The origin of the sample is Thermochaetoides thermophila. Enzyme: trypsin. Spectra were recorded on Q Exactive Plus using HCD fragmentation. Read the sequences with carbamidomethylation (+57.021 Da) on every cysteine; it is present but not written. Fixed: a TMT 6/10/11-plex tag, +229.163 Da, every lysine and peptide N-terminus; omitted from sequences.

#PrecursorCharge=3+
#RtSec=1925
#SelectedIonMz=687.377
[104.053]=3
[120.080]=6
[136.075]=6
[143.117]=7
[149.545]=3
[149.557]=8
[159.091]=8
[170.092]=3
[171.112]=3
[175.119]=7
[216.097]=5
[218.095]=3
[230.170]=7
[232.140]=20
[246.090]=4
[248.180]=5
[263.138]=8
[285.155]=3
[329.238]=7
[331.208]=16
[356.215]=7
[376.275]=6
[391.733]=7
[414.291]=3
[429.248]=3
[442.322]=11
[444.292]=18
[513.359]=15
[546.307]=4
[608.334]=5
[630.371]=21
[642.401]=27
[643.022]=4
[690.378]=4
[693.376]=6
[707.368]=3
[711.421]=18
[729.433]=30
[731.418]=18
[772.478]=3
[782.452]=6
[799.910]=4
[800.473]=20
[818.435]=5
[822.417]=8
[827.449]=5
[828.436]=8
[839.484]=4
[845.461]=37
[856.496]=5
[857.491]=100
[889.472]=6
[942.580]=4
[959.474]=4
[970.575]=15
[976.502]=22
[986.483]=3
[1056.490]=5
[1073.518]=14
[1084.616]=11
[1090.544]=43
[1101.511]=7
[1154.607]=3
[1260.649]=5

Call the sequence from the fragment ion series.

The neutral mass calculated from the precursor m/z 687.377 and charge 3+ is 2059.109 Da.

y ladder from the C-terminus, baseline water + proton = 19.018:
y1 175.119: +156.101 = R
y2 232.140: +57.021 = G
y3 331.208: +99.068 = V
y4 444.292: +113.084 = L/I
y5 630.371: +186.079 = W
y6 731.418: +101.047 = T
y7 845.461: +114.043 = N
y8 976.502: +131.041 = M
y9 1090.544: +114.042 = N
y11 1260.649: +170.105 = tentatively A + V, or G + L/I, order unknown
MH+ exceeds the last y ion by 799.47, corresponding to residues not identified by this step

The b series goes from the N-terminus, and its starting value is a proton (1.007):
b1 329.238: +328.231 = V with the terminal +229.16
b2 442.322: +113.084 = L/I
b3 513.359: +71.037 = A
b4 642.401: +129.042 = E
b5 729.433: +87.032 = S
b6 800.473: +71.040 = A
b7 857.491: +57.018 = G
b8 970.575: +113.084 = L/I
b9 1084.616: +114.041 = N

Sequence matched: VLAESAGINMNTWIVGR (theoretical mass 2059.109 Da). These steps cannot tell L from I.

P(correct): 99%
Peak assignments: 104.053 = immonium M | 143.117 = int GI-CO | 159.091 = immonium W | 171.112 = int GI | 175.119 = y(1) | 216.097 = int NT | 218.095 = int NM-CO | 230.170 = cleaved tag | 232.140 = y(2) | 246.090 = int NM | 285.155 = int GIN | 329.238 = b(1) | 331.208 = y(3) | 442.322 = b(2) | 444.292 = y(4) | 513.359 = b(3) | 630.371 = y(5) | 642.401 = b(4) | 711.421 = b(5)-H2O | 729.433 = b(5) | 731.418 = y(6) | 772.478 = a(6) | 782.452 = b(6)-H2O | 800.473 = b(6) | 827.449 = y(7)-H2O | 828.436 = y(7)-NH3 | 839.484 = b(7)-H2O | 845.461 = y(7) | 857.491 = b(7) | 942.580 = a(8) | 959.474 = y(8)-NH3 | 970.575 = b(8) | 976.502 = y(8) | 1073.518 = y(9)-NH3 | 1084.616 = b(9) | 1090.544 = y(9) | 1260.649 = y(11)
Apparently also in the isolation window: STAGFEM[Oxidation]SLAQSLDSIR (3+), giving 546.307 = b(4) | 690.378 = y(6) | 693.376 = b(5) | 818.435 = y(7) | 822.417 = b(6) | 889.472 = y(8) | 1056.490 = b(8)